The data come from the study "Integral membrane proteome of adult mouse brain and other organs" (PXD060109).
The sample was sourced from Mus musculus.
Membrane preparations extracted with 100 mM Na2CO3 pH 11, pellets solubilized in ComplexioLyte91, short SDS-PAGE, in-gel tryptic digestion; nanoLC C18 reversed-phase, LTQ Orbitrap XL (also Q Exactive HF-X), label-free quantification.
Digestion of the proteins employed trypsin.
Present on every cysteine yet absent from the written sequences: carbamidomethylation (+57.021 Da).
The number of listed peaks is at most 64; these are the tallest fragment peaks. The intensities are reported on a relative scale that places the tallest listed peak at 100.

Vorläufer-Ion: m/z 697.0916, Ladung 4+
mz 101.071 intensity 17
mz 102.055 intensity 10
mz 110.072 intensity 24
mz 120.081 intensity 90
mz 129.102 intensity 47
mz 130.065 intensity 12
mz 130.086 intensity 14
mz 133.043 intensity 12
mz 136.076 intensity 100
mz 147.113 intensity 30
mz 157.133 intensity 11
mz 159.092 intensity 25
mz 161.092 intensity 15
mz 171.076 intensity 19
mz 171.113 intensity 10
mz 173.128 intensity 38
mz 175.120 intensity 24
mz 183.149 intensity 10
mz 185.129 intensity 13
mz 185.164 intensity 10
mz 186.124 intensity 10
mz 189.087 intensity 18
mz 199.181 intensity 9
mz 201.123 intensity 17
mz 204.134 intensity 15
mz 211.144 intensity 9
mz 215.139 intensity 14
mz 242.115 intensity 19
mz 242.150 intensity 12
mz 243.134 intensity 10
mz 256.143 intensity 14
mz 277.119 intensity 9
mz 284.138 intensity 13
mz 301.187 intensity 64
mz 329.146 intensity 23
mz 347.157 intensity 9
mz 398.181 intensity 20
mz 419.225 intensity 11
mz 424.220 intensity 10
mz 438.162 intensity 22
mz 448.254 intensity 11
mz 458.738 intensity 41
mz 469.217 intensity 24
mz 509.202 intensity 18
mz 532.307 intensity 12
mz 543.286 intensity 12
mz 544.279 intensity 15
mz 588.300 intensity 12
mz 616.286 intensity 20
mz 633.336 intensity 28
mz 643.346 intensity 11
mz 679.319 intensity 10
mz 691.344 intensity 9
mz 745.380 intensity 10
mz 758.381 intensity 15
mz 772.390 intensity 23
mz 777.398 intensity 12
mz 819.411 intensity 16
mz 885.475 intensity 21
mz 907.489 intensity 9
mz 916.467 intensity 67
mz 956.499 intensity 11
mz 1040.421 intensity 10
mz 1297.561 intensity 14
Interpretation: TSASIGSLCADARM[Oxidation]YGVLPWNAFPGK, probability 0.90
PTMs: oxidation on M14
Molecular formula: C123H189N33O37S2
Mass error: +0.3 ppm
Share of listed intensity explained: 66%
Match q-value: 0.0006
Source protein: Myelin proteolipid protein (Plp1, P60202)
Position in protein: 193-218
Protein's organism: Mus musculus
Observed mass: 2784.337 Da
Fragment assignments:
147.113: y1+
204.134: y2+
301.187: y3+
448.254: y4+
633.336: y6+
819.411: y7+
916.467: y8+
458.738: y8++
189.087: b2+
347.157: b4+
129.102: y1-H2O+
130.086: y1-NH3+
186.124: y2-H2O+
171.076: b2-H2O+
242.115: b3-H2O+
329.146: b4-H2O+
161.092: a2+
171.113: int IG
173.128: int SI-CO
183.149: int LP-CO
201.123: int SI
211.144: int LP
256.143: int PW-CO
284.138: int PW
398.181: int PWN
469.217: int PWNA
616.286: int PWNAF
120.081: imm. F
133.043: imm. C(cam)
136.076: imm. Y
159.092: imm. W